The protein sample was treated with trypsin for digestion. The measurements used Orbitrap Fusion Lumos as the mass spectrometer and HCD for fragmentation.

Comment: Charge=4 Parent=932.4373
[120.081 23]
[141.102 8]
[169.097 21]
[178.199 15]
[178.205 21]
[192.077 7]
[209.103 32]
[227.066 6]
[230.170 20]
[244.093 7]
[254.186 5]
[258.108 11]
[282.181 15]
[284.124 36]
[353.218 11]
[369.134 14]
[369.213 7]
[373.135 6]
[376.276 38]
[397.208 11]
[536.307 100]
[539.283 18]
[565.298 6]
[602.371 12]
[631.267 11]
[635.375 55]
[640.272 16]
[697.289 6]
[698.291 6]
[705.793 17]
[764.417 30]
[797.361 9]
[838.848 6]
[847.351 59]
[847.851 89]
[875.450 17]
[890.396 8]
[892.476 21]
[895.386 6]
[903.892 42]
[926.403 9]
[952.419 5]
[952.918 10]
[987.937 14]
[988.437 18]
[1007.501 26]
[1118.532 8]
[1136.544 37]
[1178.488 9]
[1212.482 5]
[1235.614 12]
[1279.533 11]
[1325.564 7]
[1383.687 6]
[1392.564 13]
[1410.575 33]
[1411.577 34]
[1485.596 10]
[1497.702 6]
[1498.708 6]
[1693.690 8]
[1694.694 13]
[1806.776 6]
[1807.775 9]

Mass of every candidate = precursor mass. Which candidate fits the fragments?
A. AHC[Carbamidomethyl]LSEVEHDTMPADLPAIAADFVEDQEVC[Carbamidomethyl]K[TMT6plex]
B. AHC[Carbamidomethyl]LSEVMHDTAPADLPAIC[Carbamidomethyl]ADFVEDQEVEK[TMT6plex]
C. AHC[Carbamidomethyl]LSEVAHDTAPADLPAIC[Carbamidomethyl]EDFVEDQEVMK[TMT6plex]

AHC[Carbamidomethyl]LSEVEHDTMPADLPAIAADFVEDQEVC[Carbamidomethyl]K[TMT6plex], option A. Counting the matched b and y ions gives 26 for A, 5 for B and 5 for C.

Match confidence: firm, 99%
What each peak is:
- y1+, 376.276
- y2+, 536.307
- y3+, 635.375
- y4+, 764.417
- y5+, 892.476
- y6+, 1007.501
- y7+, 1136.544
- y8+, 1235.614
- y10+, 1497.702
- b2+, 209.103
- b3+, 369.134
- b6+, 698.291
- b7+, 797.361
- b8+, 926.403
- b10+, 1178.488
- b11+, 1279.533
- b11++, 640.272
- b12+, 1410.575
- b12++, 705.793
- b15+, 1693.690
- b15++, 847.351
- b16+, 1806.776
- b16++, 903.892
- b17++, 952.419
- b18++, 987.937
- b27+++, 988.437
- y5-NH3+, 875.450
- y7-H2O+, 1118.532
- b11-H2O++, 631.267
- b12-H2O+, 1392.564
- internal PA-CO, 141.102
- internal PA, 169.097
- internal DQ, 244.093
- internal QE, 258.108
- internal LPA, 282.181
- internal PAD, 284.124
- internal PAIA, 353.218
- internal EDQ, 373.135
- internal PADL, 397.208
- internal PAIAAD, 539.283
- internal PADLPA, 565.298
- F immonium, 120.081
- whole tag, 230.170
- b15++ 13C, 847.851
- b17++ 13C, 952.918
- b12+ 13C, 1411.577
- y10+ 13C, 1498.708
- b15+ 13C, 1694.694
- b16+ 13C, 1807.775